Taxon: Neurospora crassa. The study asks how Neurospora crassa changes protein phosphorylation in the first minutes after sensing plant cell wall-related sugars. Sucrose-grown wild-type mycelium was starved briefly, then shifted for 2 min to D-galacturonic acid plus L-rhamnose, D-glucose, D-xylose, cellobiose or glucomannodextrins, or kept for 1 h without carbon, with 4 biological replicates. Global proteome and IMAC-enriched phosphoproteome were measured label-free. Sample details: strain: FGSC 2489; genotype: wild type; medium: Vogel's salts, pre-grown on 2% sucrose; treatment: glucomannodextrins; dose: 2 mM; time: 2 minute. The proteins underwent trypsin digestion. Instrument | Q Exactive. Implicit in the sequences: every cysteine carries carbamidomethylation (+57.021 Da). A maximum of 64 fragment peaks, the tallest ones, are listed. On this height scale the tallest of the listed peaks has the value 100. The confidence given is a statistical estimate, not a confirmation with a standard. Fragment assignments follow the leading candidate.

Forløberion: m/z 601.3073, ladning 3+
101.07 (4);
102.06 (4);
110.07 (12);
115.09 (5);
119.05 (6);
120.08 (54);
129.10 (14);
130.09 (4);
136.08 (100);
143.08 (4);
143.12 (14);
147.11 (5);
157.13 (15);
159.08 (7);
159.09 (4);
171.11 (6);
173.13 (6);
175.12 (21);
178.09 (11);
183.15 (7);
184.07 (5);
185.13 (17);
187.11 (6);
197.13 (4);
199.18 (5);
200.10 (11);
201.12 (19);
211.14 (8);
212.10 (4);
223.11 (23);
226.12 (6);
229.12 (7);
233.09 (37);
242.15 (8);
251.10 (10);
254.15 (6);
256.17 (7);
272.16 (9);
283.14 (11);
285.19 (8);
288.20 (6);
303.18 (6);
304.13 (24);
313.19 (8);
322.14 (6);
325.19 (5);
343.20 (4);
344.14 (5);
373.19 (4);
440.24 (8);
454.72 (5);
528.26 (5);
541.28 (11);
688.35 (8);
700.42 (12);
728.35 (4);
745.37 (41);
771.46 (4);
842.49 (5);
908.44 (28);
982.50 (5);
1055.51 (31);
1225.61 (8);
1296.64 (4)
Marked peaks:
175.12 → y1
303.18 → y2
440.24 → y3
541.28 → y4
688.35 → y5
745.37 → y6
373.19 → y6++
908.44 → y7
454.72 → y7++
1055.51 → y8
528.26 → y8++
1225.61 → y10
1296.64 → y11
251.10 → b2
322.14 → b3
728.35 → y6-NH3
233.09 → b2-H2O
304.13 → b3-H2O
223.11 → a2
115.09 → internal AA-CO
143.08 → internal AA
143.12 → internal GI-CO
157.13 → internal AL-CO
159.08 → internal SA
171.11 → internal GI
185.13 → internal AL
200.10 → internal AAG
242.15 → internal AGI
254.15 → internal SAL-H2O
256.17 → internal ALA
272.16 → internal SAL
313.19 → internal LAAG
343.20 → internal SALA
101.07 → Q immonium
110.07 → H immonium
120.08 → F immonium
136.08 → Y immonium
Likeliest peptide: YSALAAGIFYGFTHQR (confidence 0.99)
Precursor error: +2.9 ppm | Matched intensity: 76% | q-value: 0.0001 | Protein's organism: Neurospora crassa | Neutral mass: 1800.900 Da